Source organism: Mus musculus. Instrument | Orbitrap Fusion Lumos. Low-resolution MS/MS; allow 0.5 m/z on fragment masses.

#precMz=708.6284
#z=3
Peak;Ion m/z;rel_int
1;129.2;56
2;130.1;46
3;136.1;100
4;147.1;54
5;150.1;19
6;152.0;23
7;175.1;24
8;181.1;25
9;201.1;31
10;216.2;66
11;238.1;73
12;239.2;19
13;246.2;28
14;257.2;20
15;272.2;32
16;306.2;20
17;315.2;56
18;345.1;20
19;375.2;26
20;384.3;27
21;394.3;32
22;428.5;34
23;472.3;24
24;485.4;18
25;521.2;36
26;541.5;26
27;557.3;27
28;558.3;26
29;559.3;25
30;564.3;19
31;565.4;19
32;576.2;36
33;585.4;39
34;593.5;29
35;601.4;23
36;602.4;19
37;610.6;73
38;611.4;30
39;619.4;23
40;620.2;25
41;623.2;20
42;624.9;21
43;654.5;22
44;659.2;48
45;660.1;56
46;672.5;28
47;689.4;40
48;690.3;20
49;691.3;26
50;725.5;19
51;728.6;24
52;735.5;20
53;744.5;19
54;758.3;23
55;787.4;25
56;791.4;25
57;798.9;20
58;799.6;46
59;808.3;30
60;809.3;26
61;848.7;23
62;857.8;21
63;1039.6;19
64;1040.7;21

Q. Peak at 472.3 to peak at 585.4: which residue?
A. The gap comes to 113.1. The residue that fits is leucine or isoleucine (L/I), residue mass 113.1.

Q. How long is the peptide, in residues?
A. 18 residues in total.

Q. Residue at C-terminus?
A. Lysine (K)

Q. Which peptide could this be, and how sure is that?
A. {"SQQQLHS[Phospho]PALS[Phospho]PAHS[Phospho]PAK": 0.98}

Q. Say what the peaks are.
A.
129.2: y1-H2O
147.1: y1
216.2: b2
315.2: y3
384.3: y4-H3PO4
394.3: y7^2
472.3: b4
485.4: y9-H3PO4^2
585.4: b5
619.4: y5
660.1: b17^3
689.4: y7-H3PO4
744.5: b13-H2O^2
787.4: y7
791.4: b7-H3PO4

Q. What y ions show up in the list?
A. y1, y3, y5 and y7.

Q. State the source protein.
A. Protein bassoon (Bsn, O88737), residues 235 to 252.

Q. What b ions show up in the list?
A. b2, b4, b5 and b17.

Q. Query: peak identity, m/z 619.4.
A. The m/z 619.4 peak is y5, meaning the last 5 residues (HSPAK), charge 1+.